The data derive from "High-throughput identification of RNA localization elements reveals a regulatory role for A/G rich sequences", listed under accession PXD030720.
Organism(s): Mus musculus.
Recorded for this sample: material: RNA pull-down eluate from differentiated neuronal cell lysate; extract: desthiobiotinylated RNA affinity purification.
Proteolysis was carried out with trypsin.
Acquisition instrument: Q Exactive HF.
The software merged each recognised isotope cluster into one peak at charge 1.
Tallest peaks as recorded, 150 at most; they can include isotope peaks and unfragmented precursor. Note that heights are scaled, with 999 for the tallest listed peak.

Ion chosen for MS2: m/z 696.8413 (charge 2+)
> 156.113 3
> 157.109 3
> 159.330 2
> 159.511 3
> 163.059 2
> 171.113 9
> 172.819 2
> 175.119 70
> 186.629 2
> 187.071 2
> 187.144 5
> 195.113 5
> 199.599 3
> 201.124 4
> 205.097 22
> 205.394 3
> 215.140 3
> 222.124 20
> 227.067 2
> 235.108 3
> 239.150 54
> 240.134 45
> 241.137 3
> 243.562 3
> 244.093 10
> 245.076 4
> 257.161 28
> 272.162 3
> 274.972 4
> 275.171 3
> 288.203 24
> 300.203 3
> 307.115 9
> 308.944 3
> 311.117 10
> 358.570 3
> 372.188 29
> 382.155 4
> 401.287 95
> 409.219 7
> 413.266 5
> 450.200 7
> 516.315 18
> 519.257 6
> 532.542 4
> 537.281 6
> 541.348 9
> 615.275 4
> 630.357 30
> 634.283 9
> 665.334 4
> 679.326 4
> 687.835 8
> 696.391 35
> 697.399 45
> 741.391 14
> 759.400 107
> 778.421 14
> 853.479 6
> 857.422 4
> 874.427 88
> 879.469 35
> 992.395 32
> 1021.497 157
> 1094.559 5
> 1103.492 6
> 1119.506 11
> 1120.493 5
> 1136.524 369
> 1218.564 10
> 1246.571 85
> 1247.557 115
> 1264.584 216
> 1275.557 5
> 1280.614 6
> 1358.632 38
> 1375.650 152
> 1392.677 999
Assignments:
m/z 1392.677: precursor
m/z 1136.524: y9
m/z 1264.584: y10
m/z 1021.497: y8
m/z 1247.557: y10-NH3
m/z 759.400: y6
m/z 401.287: y3
m/z 874.427: y7
m/z 1246.571: y10-H2O
m/z 175.119: y1
m/z 239.150: b2-H2O
m/z 240.134: b2-NH3
m/z 992.395: b8
m/z 630.357: y5
m/z 372.188: b3
m/z 257.161: b2
m/z 288.203: y2
m/z 516.315: y4
m/z 741.391: y6-H2O
m/z 1119.506: y9-NH3
m/z 244.093: int(QD)
m/z 1218.564: b10
m/z 634.283: b5
m/z 687.835: precursor-H2O++
m/z 519.257: b4
m/z 245.076: int(DE)
m/z 241.137: b2-NH3 isotope
m/z 157.109: y1-H2O
m/z 227.067: int(DE-H2O)
Sequences that fit:
* KQDFDENDILR (99%)
Mods: none
Mass error: -0.0 ppm
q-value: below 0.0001
Source protein: Eukaryotic translation initiation factor 5B (Eif5b, Q05D44)
Position in protein: 50-60
Species: Mus musculus
Order not fixed by the main ion series: none